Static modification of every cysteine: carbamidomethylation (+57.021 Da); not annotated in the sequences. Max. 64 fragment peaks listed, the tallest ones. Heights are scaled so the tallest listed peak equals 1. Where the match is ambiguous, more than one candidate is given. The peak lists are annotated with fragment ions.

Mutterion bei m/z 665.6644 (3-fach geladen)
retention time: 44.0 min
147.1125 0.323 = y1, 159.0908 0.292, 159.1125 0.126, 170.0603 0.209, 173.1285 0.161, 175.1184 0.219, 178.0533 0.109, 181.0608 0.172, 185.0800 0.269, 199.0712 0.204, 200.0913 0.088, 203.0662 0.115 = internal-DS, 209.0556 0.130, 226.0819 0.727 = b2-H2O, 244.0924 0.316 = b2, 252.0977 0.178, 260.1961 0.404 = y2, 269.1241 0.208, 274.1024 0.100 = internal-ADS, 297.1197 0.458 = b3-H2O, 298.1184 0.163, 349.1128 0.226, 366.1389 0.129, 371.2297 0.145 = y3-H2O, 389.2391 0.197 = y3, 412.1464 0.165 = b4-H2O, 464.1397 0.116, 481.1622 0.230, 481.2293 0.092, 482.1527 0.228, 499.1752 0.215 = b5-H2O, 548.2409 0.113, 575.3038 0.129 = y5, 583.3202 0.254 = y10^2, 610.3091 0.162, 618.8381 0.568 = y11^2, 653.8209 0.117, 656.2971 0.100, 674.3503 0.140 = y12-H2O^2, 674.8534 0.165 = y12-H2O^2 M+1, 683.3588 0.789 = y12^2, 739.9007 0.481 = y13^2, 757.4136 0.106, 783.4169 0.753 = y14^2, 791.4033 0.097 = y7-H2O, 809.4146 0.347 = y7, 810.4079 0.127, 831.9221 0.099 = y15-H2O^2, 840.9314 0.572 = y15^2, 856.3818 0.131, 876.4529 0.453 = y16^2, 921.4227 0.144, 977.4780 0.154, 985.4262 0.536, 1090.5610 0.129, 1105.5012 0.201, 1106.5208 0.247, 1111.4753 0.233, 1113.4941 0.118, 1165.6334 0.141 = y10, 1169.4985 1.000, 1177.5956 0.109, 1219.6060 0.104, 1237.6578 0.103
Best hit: ENADSLQ[Deamidated]ASLRPHADELK
Certainty: 0.99
Alternative assignments: nothing close
Elemental formula: C83H135N25O32; Precursor error: +0.4 ppm; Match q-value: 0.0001; From protein: Apolipoprotein A-IV (APOA4, P06727); Protein's organism: Homo sapiens; Precursor neutral mass: 1993.971 Da; Residues the ladder does not order: E1-N2, S9-R11, P12-H13, A14-D15

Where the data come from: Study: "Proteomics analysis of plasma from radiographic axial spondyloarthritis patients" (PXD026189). Biological source: Homo sapiens. Plasma depleted of six abundant proteins (Hu6 affinity cartridge), short SDS-PAGE migration, single band excised, trypsin digestion, label-free LC-MS/MS on Q Exactive HF. The sample: material: depleted plasma; treatment: adalimumab; clinical group: axial spondyloarthritis, non-responder. Proteolysis: trypsin. The instrument was Q Exactive HF.